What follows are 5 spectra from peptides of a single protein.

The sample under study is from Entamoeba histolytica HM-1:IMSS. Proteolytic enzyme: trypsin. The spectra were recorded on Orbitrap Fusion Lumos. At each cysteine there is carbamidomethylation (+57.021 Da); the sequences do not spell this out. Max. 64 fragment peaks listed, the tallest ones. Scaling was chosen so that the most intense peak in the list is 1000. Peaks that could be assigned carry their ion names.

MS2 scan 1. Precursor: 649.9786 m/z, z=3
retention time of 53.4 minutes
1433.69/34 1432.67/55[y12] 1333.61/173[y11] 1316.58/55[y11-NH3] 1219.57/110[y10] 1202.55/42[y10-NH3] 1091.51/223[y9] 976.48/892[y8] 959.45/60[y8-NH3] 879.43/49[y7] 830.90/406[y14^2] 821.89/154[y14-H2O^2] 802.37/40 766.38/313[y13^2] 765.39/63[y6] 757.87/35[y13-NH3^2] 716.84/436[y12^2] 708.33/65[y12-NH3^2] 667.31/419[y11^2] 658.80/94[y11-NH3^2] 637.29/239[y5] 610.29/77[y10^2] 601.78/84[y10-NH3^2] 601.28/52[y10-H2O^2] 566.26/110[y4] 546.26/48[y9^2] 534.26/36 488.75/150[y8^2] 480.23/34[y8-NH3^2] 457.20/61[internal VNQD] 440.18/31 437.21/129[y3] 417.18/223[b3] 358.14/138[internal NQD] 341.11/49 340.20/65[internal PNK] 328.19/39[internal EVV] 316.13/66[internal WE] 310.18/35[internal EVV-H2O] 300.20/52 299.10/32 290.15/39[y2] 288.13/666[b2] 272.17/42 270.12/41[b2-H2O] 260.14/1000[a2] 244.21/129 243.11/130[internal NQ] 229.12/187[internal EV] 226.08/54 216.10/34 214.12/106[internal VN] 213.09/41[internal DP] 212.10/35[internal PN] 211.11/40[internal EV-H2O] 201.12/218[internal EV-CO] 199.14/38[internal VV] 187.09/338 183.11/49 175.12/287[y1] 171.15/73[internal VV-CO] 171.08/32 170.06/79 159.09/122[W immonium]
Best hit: TWEVVNQDPNKAEFDR (0.99)

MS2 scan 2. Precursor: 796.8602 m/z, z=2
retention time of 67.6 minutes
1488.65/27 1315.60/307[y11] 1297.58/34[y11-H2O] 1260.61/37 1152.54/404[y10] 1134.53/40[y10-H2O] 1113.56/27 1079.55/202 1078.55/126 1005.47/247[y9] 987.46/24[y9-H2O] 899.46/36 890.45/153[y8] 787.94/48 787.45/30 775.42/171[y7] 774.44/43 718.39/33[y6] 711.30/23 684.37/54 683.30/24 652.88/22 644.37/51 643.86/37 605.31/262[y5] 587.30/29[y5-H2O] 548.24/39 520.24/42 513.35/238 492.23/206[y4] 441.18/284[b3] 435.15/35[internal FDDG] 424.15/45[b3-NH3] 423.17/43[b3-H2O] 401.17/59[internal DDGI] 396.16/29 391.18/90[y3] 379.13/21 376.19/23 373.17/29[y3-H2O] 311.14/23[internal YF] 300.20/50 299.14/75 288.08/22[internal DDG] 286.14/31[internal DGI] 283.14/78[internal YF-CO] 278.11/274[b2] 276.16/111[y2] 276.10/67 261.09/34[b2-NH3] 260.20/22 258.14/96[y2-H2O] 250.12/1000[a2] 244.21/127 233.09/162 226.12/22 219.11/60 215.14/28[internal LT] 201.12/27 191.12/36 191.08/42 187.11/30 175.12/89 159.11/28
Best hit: NYYFDDGILTDEK (0.99)

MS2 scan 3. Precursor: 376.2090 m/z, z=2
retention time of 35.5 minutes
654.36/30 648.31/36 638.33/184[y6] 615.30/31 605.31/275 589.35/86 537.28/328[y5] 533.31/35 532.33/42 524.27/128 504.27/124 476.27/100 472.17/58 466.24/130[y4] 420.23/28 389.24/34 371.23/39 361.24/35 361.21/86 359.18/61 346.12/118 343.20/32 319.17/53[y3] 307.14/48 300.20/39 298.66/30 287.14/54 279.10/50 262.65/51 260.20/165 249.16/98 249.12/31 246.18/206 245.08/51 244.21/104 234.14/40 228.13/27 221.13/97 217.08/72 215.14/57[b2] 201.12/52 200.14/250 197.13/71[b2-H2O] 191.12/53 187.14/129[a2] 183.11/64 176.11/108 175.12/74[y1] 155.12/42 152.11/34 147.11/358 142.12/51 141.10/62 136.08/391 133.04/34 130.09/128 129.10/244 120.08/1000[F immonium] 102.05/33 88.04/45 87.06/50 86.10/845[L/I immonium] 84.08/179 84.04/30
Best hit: LTAFGSR (0.95)

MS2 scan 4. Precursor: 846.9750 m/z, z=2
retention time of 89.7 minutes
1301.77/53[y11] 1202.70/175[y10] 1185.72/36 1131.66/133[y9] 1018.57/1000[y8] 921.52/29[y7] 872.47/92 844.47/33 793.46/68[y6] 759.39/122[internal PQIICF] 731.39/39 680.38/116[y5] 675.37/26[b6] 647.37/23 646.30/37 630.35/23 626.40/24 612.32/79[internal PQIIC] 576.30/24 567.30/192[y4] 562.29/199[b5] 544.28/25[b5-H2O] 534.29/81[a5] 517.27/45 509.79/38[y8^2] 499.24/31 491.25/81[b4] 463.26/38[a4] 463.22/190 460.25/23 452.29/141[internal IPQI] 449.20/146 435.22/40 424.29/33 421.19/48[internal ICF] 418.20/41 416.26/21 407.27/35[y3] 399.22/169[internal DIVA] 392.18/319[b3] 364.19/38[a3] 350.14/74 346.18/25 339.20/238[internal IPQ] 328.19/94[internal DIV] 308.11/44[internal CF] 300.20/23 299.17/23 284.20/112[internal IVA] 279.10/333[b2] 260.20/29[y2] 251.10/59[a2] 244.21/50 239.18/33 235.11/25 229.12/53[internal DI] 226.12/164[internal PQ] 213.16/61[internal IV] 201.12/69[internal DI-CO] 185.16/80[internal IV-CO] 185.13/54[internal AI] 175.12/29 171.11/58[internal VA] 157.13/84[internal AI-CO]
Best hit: YDIVAIPQIICFIK (0.99)

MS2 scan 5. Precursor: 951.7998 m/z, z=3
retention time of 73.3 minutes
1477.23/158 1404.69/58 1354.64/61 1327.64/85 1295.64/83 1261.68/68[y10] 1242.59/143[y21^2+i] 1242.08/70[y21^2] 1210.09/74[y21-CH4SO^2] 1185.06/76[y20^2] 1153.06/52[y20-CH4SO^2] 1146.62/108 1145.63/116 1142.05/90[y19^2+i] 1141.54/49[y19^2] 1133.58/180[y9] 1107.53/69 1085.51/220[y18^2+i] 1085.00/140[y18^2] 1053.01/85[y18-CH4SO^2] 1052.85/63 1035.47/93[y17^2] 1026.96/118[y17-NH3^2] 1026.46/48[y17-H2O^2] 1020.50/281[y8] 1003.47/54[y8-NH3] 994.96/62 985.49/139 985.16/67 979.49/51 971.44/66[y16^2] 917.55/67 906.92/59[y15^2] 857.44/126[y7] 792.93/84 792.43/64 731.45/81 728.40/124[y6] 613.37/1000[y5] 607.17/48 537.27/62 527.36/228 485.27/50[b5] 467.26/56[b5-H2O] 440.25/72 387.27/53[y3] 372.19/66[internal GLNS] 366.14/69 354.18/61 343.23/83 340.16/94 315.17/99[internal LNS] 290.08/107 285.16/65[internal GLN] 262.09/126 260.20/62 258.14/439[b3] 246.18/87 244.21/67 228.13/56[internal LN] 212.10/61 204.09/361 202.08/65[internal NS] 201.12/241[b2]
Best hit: SIGLNSLVQESDDSM(+15.99)KLYEDPEVLR (0.99)
Probable second peptide in the scan: GDFPNQVNNSVGFPGILK [z=2] - 260.20 is y2, 527.36 is y5, 731.45 is y7, 917.55 is y9, 1145.63 is y11

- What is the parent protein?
  Ras guanine nucleotide exchange factor, putative (EHI_143100, C4MAJ3).

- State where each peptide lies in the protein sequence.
  SIGLNSLVQESDDSMKLYEDPEVLR (303-327), LTAFGSR (355-361), TWEVVNQDPNKAEFDR (634-649), YDIVAIPQIICFIK (722-735), NYYFDDGILTDEK (736-748).

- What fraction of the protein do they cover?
  The protein has 763 residues and they cover 75 of them (10%).